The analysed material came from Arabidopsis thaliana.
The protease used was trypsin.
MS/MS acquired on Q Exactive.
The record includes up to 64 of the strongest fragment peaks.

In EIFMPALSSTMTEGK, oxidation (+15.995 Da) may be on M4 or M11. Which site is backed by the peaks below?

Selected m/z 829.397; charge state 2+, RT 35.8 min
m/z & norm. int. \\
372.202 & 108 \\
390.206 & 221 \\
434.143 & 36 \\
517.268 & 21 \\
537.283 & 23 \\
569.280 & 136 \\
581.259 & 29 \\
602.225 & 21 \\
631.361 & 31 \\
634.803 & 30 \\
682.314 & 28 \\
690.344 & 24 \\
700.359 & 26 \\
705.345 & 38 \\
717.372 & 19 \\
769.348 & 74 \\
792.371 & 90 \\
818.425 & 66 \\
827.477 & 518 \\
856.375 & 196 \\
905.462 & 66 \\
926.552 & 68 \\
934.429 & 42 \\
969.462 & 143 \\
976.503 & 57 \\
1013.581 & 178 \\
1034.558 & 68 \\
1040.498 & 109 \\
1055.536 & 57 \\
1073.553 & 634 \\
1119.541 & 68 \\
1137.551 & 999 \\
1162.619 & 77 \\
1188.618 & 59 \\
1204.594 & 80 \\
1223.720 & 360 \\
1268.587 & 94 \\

Modified at M11: EIFMPALSSTM(ox)TEGK. y8 at 856.375, y9 at 969.462 and y11 at 1137.551: consistent with M11, not with M4.

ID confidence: 0.99
Ions assigned:
390.206: b3
517.268: y5-CH4SO
537.283: y11-CH4SO++
569.280: y11++
581.259: y5
634.803: y12++
682.314: y6
705.345: y7-CH4SO
769.348: y7
856.375: y8
905.462: y9-CH4SO
969.462: y9
976.503: b9
1040.498: y10
1073.553: y11-CH4SO
1119.541: y11-H2O
1137.551: y11
1204.594: y12-CH4SO
1268.587: y12